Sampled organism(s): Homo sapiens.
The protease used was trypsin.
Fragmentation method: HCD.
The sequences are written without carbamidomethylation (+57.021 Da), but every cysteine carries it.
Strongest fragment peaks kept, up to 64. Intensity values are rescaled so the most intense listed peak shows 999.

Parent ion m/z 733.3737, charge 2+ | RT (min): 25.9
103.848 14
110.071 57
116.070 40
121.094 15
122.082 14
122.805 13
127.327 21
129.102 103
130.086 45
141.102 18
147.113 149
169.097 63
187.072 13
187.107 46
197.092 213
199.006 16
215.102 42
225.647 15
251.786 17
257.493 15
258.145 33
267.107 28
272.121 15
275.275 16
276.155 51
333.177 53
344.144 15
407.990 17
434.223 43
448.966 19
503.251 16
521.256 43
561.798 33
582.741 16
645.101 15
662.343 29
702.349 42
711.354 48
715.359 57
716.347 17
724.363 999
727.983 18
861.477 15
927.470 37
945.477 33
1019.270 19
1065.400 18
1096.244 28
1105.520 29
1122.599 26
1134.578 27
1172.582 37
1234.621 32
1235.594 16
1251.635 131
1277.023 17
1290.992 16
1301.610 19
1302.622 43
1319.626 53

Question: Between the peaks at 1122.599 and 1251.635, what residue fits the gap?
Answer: Observed 129.036, residue mass 129.043, matched to glutamate (E).

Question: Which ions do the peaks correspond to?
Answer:
147.113: y1
276.155: y2
333.177: y3
434.223: y4
521.256: y5
861.477: y8
1122.599: y10
561.798: y10^2+
1251.635: y11
215.102: b2
344.144: b3
945.477: b8
1319.626: b12
129.102: y1-H2O
130.086: y1-NH3
258.145: y2-H2O
503.251: y5-H2O
197.092: b2-H2O
927.470: b8-H2O
1301.610: b12-H2O
116.070: a1
187.107: a2
724.363: parent-H2O^2+
187.072: internal GE

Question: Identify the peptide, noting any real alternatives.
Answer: [Acetyl]-TAENFRALSTGEK
How sure: 0.90
Alternative assignments: n/a

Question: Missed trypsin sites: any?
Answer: The enzyme failed to cut after R6, giving a count of 1.

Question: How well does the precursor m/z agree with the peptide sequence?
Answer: m/z (calc) = 733.3677; error = +8.2 ppm.

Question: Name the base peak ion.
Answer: The ion parent-H2O^2+ gives the peak at m/z 724.363; it corresponds to the whole peptide after loss of water.

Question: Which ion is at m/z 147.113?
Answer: The ion at m/z 147.113 is y1, corresponding to the last residue (K), charge 1+.